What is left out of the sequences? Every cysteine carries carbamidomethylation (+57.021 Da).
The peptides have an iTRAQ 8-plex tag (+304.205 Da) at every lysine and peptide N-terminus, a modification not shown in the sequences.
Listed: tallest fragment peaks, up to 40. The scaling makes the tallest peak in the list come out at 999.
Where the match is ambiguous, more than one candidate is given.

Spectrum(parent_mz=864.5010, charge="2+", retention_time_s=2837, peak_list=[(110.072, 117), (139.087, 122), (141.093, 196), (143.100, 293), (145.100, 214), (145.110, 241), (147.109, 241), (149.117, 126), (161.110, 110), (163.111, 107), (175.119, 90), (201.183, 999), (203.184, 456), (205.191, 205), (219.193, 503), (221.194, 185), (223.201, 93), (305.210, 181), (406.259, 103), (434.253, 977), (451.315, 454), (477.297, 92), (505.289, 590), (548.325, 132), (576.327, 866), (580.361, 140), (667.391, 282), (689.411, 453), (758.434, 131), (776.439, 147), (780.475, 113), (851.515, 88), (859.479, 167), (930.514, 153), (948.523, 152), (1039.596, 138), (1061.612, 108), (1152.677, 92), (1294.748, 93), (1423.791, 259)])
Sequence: EAALSTALSEK
Match confidence: high, 99%
Elemental formula: C61[13C]14H130N18[15N]2O25; Precursor error: -3.0 ppm; Intensity explained: 55%; Cleavages seen: 10 of 10; Taxon: Homo sapiens; Residues whose order the peaks leave open: none
Fragment matches: 305.210: intact tag, 406.259: a1+, 434.253: b1+, 451.315: y1+, 477.297: a2+, 505.289: b2+, 548.325: a3+, 576.327: b3+, 580.361: y2+, 667.391: y3+, 689.411: b4+, 758.434: b5-H2O+, 776.439: b5+, 780.475: y4+, 851.515: y5+, 859.479: b6-H2O+, 930.514: b7-H2O+, 948.523: b7+, 1039.596: y7+, 1061.612: b8+, 1152.677: y8+, 1294.748: y10+

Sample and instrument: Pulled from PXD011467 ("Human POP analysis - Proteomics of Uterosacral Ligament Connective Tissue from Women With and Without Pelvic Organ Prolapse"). Derived from Homo sapiens. Sample details: material: uterosacral ligament connective tissue. The proteins had been digested by trypsin. The mass spectrometer was Q Exactive.